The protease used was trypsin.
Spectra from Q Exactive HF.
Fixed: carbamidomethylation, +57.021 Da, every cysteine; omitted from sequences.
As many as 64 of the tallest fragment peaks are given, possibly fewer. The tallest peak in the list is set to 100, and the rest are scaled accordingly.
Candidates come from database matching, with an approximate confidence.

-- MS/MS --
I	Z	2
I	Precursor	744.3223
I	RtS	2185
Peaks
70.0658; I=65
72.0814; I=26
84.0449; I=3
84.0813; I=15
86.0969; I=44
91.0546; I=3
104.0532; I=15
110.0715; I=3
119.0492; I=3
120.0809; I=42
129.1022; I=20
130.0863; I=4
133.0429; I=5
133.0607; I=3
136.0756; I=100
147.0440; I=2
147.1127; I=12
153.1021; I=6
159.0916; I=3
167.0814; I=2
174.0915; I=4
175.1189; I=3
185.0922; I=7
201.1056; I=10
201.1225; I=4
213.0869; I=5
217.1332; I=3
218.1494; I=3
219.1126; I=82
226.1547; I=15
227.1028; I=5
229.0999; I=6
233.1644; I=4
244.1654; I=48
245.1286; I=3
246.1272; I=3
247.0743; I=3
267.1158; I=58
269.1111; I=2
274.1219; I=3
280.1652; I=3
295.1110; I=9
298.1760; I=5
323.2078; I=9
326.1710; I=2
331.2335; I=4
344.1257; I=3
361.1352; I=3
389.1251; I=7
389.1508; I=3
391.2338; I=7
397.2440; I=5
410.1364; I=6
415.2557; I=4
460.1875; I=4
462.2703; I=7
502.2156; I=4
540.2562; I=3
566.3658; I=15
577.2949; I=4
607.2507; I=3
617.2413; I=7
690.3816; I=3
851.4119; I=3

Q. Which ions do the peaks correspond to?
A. 147.1127 y1; 244.1654 y2; 391.2338 y3; 462.2703 y4; 577.2949 y5; 690.3816 y6; 295.1110 b2; 410.1364 b3; 129.1022 y1-H2O; 130.0863 y1-NH3; 226.1547 y2-H2O; 267.1158 a2; 185.0922 DP-CO internal; 201.1056 PM-CO internal; 213.0869 DP internal; 217.1332 FP-CO internal; 219.1126 AF internal; 229.0999 PM internal; 245.1286 FP internal; 246.1272 CL-CO internal; 247.0743 MD internal; 274.1219 CL internal; 344.1257 MDP internal; 389.1508 CLD internal; 460.1875 CLDA internal; 502.2156 PMCL internal; 617.2413 PMCLD internal; 70.0658 imm(P); 84.0813 imm(K-NH3); 86.0969 imm(L/I); 104.0532 imm(M); 120.0809 imm(F); 133.0429 imm(C(cam)); 136.0756 imm(Y)

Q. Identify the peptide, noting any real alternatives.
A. YMDPMCLDAFPK [very high]